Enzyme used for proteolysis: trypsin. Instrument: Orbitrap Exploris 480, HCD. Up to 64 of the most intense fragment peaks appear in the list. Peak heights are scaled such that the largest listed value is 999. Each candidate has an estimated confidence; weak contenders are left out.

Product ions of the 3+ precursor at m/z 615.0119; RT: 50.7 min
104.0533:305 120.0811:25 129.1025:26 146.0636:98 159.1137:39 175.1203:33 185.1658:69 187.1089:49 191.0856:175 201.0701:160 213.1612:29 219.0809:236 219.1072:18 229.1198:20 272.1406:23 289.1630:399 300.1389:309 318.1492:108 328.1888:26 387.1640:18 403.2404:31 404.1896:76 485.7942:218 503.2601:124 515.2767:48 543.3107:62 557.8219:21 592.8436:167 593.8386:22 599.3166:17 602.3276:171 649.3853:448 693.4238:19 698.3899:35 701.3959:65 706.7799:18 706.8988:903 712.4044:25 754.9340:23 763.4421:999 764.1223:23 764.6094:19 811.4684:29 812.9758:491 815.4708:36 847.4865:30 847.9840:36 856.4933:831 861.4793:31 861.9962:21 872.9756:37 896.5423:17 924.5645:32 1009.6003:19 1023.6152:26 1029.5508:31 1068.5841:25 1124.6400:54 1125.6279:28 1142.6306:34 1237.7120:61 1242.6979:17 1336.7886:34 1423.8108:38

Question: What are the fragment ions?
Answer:
175.1203  y_1 +R
289.1630  y_3 +GG
404.1896  y_4 +D
503.2601  y_5 +V
602.3276  y_6 +V
701.3959  y_7 +V
485.7942  y_9++ +RL
543.3107  y_10++ +D
592.8436  y_11++ +V
649.3853  y_12++ +L
706.8988  y_13++ +D
763.4421  y_14++ +I
812.9758  y_15++ +V
856.4933  y_16++ +S
219.0809  b_2 +MS
318.1492  b_3 +V
1029.5508  b_9
515.2767  b_9++
1142.6306  b_10 +L
387.1640  y_4-NH3
1068.5841  y_10-NH3
698.3899  y_13-NH3++
754.9340  y_14-NH3++
847.4865  y_16-H2O++
847.9840  y_16-NH3++
201.0701  b_2-H2O
300.1389  b_3-H2O
191.0856  a_2
159.1137  int SV-CO
185.1658  int VI-CO
187.1089  int SV
213.1612  int VI
229.1198  int ID
328.1888  int VID
104.0533  Imm-M

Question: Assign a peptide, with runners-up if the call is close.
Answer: MSVIDLVDRLVVVDGGR (99%)

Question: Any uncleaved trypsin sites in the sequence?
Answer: Yes, 1; the enzyme did not cut after R9.

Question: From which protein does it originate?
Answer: ABC transporter, ATP-binding protein/permease protein (DVU_1017, Q72DB2, Nitratidesulfovibrio vulgaris), residues 720 to 736.

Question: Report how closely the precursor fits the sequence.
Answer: +5.7 ppm, based on a calculated m/z of 615.0084.

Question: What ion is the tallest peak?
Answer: For m/z 763.4421, the assignment is y_14++: the last 14 residues (IDLVDRLVVVDGGR), charge 2+.